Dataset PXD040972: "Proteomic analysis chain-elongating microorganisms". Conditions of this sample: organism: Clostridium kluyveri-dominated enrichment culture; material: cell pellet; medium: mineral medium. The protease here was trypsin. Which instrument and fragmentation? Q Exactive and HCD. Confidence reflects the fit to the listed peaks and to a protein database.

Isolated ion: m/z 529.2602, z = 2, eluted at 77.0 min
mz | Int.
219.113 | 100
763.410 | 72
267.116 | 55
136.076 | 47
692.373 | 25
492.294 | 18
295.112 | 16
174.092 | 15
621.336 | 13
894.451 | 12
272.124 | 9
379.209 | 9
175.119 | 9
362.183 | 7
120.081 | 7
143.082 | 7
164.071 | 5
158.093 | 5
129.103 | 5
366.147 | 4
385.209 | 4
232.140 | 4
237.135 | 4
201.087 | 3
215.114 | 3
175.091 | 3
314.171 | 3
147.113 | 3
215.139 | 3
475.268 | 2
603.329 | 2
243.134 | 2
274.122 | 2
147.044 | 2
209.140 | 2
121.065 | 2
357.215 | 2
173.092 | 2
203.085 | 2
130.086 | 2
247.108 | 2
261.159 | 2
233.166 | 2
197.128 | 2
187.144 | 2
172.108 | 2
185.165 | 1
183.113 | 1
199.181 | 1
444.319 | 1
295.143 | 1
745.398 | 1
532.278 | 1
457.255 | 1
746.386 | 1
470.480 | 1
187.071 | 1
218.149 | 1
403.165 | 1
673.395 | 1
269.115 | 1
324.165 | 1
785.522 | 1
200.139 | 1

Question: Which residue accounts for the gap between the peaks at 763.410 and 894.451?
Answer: Gap 131.041: methionine (M), residue mass 131.040.

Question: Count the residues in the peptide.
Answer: 9 residues in total.

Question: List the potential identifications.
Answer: YMAAELFGR
Certainty: 99%
Lower-ranked matches: -

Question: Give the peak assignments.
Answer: 120.081 F immonium, 136.076 Y immonium, 143.082 internal-AA, 158.093 y1-NH3, 173.092 internal-AE-CO, 175.091 internal-MA-CO, 175.119 y1, 201.087 internal-AE, 203.085 internal-MA, 215.114 y2-NH3, 215.139 internal-EL-CO, 232.140 y2, 233.166 internal-LF-CO, 243.134 internal-EL, 261.159 internal-LF, 267.116 a2, 272.124 internal-AAE, 274.122 internal-MAA, 295.112 b2, 314.171 internal-AEL, 362.183 y3-NH3, 366.147 b3, 379.209 y3, 385.209 internal-AAEL, 403.165 internal-MAAE, 475.268 y4-NH3, 492.294 y4, 603.329 y5-H2O, 621.336 y5, 692.373 y6, 745.398 y7-H2O, 746.386 y7-NH3, 763.410 y7, 894.451 y8

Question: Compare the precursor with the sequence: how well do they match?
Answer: m/z (calc) = 529.2604; error = -0.4 ppm.